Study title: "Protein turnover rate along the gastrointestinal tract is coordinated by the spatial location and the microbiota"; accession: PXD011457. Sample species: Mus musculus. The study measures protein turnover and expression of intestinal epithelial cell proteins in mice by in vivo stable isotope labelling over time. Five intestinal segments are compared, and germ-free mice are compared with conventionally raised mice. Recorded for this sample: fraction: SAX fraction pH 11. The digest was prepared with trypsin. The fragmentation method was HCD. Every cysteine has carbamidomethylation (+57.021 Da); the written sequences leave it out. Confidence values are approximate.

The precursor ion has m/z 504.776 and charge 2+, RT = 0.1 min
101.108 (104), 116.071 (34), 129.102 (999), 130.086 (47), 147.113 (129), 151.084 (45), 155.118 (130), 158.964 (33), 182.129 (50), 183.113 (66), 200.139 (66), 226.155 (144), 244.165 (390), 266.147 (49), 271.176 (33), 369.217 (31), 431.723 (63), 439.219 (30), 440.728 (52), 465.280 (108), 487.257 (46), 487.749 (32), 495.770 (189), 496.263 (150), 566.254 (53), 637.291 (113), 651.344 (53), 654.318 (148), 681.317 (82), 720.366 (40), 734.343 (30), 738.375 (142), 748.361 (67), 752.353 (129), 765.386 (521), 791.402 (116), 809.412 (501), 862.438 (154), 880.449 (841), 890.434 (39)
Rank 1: KAASGEAKPK + a sodium ion in place of a proton (+21.982 Da) (site open) [90%]
Ions assigned:
- y1+, 147.113
- y2+, 244.165
- y6+, 651.344
- y7+, 738.375
- y8+, 809.412
- y9+, 880.449
- y9++, 440.728
- b2+, 200.139
- b3+, 271.176
- b6+, 566.254
- b7+, 637.291
- b8+, 765.386
- b9+, 862.438
- b9++, 431.723
- y1-H2O+, 129.102
- y1-NH3+, 130.086
- y2-H2O+, 226.155
- y7-H2O+, 720.366
- y8-H2O+, 791.402
- b2-H2O+, 182.129
- b2-NH3+, 183.113
- b8-NH3+, 748.361
- a1+, 101.108
- precursor-H2O++, 495.770
- precursor-NH3++, 496.263